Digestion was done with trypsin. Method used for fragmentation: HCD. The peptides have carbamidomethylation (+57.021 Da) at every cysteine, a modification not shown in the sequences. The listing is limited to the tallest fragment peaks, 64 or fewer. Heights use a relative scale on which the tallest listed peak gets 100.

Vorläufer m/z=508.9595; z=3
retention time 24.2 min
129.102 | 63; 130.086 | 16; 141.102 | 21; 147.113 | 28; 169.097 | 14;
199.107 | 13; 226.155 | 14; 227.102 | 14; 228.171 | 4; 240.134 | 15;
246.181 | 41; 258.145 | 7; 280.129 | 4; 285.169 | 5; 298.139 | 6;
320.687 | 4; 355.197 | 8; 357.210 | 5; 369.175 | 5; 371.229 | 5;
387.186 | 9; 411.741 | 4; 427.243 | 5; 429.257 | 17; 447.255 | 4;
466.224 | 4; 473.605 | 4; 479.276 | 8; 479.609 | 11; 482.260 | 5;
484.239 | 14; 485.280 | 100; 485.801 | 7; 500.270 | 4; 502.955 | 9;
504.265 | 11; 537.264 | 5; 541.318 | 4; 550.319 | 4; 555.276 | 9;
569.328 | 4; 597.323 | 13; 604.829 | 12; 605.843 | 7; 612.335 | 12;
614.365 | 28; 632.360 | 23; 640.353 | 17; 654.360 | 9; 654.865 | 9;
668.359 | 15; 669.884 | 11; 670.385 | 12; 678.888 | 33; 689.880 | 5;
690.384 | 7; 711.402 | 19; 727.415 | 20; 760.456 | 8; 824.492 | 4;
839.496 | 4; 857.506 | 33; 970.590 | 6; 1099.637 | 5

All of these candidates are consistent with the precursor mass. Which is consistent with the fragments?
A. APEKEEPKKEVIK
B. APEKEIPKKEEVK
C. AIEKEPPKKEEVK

B

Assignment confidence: 0.99
Fragment annotation:
129.10	y1-H2O+
130.09	y1-NH3+
141.10	a2+
147.11	y1+
169.10	b2+
199.11	internal PE-CO
226.16	internal PK
227.10	internal PE
228.17	y2-H2O+
240.13	internal EK-H2O
246.18	y2+
258.15	internal EK
280.13	b3-H2O+
298.14	b3+
355.20	internal PEK
357.21	y3-H2O+
369.18	internal EKE-H2O
371.23	internal KEI
387.19	internal EKE
429.26	y7++
447.26	b8++
484.24	internal PEKE
485.28	y12+++
485.80	y8++
500.27	internal EKEI
502.96	p-H2O+++
504.27	y4+
537.26	b5-H2O+
541.32	y9-H2O++
550.32	y9++
555.28	b5+
597.32	internal PEKEI
612.34	internal PKKEE
614.37	y10++
632.36	y5+
640.35	b11++
668.36	b6+
669.88	y11-H2O++
670.39	y11-H2O++ isotope
678.89	y11++
689.88	b12++
690.38	b12++ isotope
711.40	internal PKKEEV
727.42	y12++
760.46	y6+
839.50	y7-H2O+
857.51	y7+
970.59	y8+
1099.64	y9+